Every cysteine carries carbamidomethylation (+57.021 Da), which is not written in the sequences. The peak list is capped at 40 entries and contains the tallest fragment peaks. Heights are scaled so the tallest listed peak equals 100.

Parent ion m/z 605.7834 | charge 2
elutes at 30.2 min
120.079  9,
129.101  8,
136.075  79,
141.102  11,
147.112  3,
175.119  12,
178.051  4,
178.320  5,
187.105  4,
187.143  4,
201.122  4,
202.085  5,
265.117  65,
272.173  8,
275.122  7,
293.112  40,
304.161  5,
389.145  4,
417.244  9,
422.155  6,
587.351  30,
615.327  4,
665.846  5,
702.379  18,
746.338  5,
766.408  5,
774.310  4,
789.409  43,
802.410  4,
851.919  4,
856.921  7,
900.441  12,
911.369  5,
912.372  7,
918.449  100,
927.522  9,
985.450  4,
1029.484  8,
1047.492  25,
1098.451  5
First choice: YEESDGLLER (very high)
PTMs: none; Chemical formula: C51H79N13O21; Calculated monoisotopic mass: 1209.5513 Da; Matched intensity: 76%; Backbone bonds with an ion: 8 of 9; Observed mass: 1209.552 Da; Residues the ladder does not order: G6-L7
Interpreted peaks:
120.079  9 unassigned,
129.101  8 unassigned,
136.075  79 imm(Y),
141.102  11 unassigned,
147.112  3 unassigned,
175.119  12 y1,
178.051  4 unassigned,
178.320  5 unassigned,
187.105  4 unassigned,
187.143  4 unassigned,
201.122  4 unassigned,
202.085  5 unassigned,
265.117  65 a2,
272.173  8 unassigned,
275.122  7 unassigned,
293.112  40 b2,
304.161  5 y2,
389.145  4 unassigned,
417.244  9 y3,
422.155  6 b3,
587.351  30 y5,
615.327  4 unassigned,
665.846  5 unassigned,
702.379  18 y6,
746.338  5 unassigned,
766.408  5 unassigned,
774.310  4 unassigned,
789.409  43 y7,
802.410  4 unassigned,
851.919  4 unassigned,
856.921  7 unassigned,
900.441  12 y8-H2O,
911.369  5 unassigned,
912.372  7 unassigned,
918.449  100 y8,
927.522  9 unassigned,
985.450  4 unassigned,
1029.484  8 y9-H2O,
1047.492  25 y9,
1098.451  5 unassigned

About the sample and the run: Proteolytic enzyme: trypsin. Which instrument and fragmentation? LTQ Orbitrap Elite and HCD.